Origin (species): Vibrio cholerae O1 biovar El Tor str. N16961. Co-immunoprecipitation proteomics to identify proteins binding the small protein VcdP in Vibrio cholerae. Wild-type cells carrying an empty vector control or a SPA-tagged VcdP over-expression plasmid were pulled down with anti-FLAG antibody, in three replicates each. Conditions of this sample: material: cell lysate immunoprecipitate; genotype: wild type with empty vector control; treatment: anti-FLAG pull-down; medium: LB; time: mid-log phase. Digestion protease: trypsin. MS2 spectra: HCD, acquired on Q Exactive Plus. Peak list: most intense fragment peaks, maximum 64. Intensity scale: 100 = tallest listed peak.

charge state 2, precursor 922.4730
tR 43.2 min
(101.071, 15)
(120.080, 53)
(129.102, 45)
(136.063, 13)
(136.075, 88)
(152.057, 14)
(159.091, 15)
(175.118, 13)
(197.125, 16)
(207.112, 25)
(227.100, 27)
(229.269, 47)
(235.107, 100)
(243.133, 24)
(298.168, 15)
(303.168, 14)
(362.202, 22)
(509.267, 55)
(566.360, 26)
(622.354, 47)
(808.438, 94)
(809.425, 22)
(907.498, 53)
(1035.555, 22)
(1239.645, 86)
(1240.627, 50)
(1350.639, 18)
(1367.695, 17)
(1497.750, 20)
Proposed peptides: {"YAIEQGFQVWLFGSAK": "99%"}
PTMs: none; Chemical formula: C89H126N20O23; Error: +0.5 ppm; Share of listed intensity explained: 72%; Bonds covered: 9 of 15; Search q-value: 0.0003; Protein: lipopolysaccharide heptosyltransferase II (VC_0236, Q9KVB0); Protein's organism: Vibrio cholerae; Order not shown by the fragments: Y1-A2, I3-E4, G6-F7, G13-K16
Annotated peaks: Q immonium (101.071), F immonium (120.080), y1-H2O (129.102), Y immonium (136.075), W immonium (159.091), a2 (207.112), b2 (235.107), int. IE (243.133), y4 (362.202), y5 (509.267), y6 (622.354), y7 (808.438), y8 (907.498), y9 (1035.555), y11 (1239.645), y12 (1367.695)